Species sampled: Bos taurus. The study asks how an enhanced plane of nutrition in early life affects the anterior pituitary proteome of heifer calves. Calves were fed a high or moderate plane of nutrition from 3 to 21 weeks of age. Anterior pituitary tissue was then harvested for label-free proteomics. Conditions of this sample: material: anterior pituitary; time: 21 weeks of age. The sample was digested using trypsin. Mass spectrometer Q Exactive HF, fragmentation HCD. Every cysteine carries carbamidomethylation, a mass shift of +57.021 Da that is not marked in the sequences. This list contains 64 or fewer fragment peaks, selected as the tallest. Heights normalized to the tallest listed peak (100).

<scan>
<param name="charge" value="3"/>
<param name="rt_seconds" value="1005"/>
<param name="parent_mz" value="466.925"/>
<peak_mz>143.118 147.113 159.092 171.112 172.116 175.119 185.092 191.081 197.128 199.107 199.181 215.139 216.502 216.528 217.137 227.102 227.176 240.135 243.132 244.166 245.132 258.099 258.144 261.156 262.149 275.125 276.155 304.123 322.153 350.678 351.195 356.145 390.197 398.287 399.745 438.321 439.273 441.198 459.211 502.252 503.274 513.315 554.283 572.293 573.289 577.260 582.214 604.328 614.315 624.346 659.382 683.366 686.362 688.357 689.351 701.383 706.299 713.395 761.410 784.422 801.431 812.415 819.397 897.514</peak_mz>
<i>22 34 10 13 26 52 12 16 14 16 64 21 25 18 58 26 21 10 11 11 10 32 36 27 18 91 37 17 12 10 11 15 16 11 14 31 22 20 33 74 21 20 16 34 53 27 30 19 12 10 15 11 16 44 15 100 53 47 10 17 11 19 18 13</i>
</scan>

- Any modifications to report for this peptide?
  The answer is no.

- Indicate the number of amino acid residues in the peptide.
  Number of residues: 12.

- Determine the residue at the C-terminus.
  Residue: lysine (K).

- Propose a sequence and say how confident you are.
  - RKLDAEIAPEEK, probability 99%

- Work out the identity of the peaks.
  147.113	y(1)
258.144	y(2)-H2O
276.155	y(2)
356.145	internal-PEE
398.287	b(3)
502.252	y(4)
513.315	b(4)
573.289	y(5)
713.395	b(6)
897.514	b(8)
Probable second peptide in the scan: HHPSIQPTLEGGK [z=3] - y(3) 261.156, b(2) 275.125, y(4) 390.197, b(4) 459.211, b(5) 572.293, y(6) 604.328, y(7) 701.383